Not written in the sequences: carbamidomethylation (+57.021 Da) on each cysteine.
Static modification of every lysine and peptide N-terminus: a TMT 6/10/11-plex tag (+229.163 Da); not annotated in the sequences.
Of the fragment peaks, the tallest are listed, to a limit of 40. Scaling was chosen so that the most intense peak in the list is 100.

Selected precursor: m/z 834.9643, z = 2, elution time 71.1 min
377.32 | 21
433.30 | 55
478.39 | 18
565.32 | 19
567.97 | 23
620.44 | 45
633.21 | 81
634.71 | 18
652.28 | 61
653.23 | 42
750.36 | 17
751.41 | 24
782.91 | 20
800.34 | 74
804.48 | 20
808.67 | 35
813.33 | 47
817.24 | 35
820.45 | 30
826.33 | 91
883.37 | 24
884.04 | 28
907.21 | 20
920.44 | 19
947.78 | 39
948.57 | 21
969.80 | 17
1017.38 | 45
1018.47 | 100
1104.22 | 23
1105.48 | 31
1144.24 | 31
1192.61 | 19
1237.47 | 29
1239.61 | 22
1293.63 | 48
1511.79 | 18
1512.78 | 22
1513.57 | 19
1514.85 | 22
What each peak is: 377.32: b1, 433.30: y2, 478.39: b2, 565.32: b3, 652.28: b4, 750.36: y5, 826.33: parent-H2O++, 920.44: y7, 1017.38: y8, 1293.63: b11
Sequence: FTSSPGLSTEGK (prob. 99%)
Modifications: only the fixed ones; Bonds covered: 8 of 11; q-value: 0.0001; Species: Mus musculus; Order not shown by the fragments: G6-L7, S8-E10

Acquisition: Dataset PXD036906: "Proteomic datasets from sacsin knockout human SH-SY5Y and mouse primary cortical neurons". The sample was taken from Mus musculus. Digestion of the proteins employed trypsin. Fragmentation = CID. The fragment scans are low resolution (about ±0.5 m/z).